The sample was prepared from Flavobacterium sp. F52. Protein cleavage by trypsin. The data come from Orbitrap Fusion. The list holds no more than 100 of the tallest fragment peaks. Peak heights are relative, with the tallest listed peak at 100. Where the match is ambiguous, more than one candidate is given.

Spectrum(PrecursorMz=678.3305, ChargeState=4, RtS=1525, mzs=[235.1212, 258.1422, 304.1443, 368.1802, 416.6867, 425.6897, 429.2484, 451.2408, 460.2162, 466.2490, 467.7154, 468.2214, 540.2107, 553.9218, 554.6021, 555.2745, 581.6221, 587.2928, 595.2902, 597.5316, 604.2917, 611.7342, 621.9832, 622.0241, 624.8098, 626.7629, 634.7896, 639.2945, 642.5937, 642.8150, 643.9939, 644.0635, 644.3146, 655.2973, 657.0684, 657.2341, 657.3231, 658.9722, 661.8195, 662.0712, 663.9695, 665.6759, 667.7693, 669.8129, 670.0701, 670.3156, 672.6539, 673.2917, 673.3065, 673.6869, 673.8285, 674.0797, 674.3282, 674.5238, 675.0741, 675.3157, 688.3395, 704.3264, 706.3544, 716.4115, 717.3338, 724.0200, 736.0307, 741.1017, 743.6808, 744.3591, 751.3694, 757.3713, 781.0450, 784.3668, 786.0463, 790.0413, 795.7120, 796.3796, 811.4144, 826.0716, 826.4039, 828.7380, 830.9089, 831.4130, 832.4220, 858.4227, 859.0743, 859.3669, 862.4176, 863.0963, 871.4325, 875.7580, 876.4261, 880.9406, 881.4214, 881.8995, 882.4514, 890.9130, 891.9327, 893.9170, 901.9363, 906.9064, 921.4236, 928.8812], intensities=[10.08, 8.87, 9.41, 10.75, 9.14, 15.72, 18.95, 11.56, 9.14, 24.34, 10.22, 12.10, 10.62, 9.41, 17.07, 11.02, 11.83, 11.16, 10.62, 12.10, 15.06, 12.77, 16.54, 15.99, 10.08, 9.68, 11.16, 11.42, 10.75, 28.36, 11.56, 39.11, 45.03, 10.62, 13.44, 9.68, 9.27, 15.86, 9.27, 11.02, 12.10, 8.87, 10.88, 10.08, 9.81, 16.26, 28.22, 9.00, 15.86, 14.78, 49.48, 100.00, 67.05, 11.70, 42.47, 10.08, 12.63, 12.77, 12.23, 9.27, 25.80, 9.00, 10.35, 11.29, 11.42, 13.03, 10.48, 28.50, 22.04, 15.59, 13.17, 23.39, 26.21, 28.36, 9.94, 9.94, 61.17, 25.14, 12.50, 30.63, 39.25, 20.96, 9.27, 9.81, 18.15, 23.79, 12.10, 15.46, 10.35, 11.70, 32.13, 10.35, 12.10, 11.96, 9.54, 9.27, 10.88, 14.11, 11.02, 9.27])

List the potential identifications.
HPHIYSDTVVKDEEEVKQNWEK, firm

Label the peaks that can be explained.
235.12,b2
258.14,y2-H2O
368.18,b6^2+
416.69,b7-H2O^2+
425.69,b7^2+
466.25,y7^2+
587.29,y14^3+
595.29,y9^2+
644.06,y21^4+
644.31,y21^4+ isotope
673.83,p-H2O^4+
674.08,p-NH3^4+
674.33,p-NH3^4+ isotope
688.34,y17^3+
704.33,y5
717.33,y11^2+
826.07,y20^3+
830.91,y13^2+
832.42,y6
858.42,y21^3+
871.43,y14-H2O^2+
881.42,b15-H2O^2+
881.90,b15-NH3^2+